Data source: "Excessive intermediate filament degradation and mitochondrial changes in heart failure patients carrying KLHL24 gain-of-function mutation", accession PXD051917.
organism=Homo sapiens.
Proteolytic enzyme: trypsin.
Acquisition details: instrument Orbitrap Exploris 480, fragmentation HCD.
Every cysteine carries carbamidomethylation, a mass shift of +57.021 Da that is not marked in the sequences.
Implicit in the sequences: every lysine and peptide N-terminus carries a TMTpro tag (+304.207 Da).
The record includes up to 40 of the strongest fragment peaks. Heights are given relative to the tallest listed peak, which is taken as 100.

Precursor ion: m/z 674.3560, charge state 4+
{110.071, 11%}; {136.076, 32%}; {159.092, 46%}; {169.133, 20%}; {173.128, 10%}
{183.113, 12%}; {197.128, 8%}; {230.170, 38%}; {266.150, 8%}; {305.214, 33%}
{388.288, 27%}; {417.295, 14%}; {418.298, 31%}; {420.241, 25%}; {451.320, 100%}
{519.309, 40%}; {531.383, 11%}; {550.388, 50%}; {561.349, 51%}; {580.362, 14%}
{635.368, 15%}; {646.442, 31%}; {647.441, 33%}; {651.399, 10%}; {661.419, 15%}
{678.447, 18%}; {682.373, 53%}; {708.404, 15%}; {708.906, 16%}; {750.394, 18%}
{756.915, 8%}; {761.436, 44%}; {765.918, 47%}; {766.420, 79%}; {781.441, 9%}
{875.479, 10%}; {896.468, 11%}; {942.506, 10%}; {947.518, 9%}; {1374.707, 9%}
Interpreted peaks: y1 at 451.320; immonium W at 159.092; b4 at 761.436; tag ion at 305.214; b1 at 418.298; y2 at 580.362; b2 at 531.383; y3 at 651.399; b5 at 947.518
Sequence: ILDDWGETCKGCAEK - confident, 99%
Mods: only the fixed ones | Formula: C98[13C]21H191N23[15N]6O36S2 | Calculated monoisotopic mass: 2693.3975 Da | Mass error: -1.0 ppm | Intensity explained: 29% | Bond coverage: 7 of 14 | Taxon: Homo sapiens | Measured neutral mass: 2693.395 Da | Order not shown by the fragments: G6-C12